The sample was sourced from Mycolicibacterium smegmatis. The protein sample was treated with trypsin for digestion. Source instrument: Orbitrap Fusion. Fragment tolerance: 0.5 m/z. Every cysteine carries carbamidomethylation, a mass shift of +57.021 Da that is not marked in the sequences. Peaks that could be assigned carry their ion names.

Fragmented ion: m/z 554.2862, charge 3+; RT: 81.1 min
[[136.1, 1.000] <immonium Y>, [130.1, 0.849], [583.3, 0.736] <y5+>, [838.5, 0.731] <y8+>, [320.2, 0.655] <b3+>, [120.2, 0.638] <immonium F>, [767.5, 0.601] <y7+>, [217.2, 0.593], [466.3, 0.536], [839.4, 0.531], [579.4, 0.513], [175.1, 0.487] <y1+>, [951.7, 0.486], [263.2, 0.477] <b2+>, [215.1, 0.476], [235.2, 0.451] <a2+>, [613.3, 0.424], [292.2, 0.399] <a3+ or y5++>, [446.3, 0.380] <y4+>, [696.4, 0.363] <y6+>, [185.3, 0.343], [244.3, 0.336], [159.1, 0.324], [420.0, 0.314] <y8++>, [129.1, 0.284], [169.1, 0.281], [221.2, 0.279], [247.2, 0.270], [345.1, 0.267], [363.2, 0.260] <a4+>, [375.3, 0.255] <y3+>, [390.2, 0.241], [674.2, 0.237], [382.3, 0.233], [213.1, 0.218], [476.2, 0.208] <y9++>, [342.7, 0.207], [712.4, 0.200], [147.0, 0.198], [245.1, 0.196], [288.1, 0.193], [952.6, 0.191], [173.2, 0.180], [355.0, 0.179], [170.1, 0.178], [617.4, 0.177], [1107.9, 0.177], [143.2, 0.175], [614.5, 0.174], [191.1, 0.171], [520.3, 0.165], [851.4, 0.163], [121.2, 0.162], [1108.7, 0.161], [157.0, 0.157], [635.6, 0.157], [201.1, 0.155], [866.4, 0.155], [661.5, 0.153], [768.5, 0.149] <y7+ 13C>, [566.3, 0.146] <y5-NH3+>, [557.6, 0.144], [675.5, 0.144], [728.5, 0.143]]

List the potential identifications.
FDGAYGVIAALHAAER, probability 99%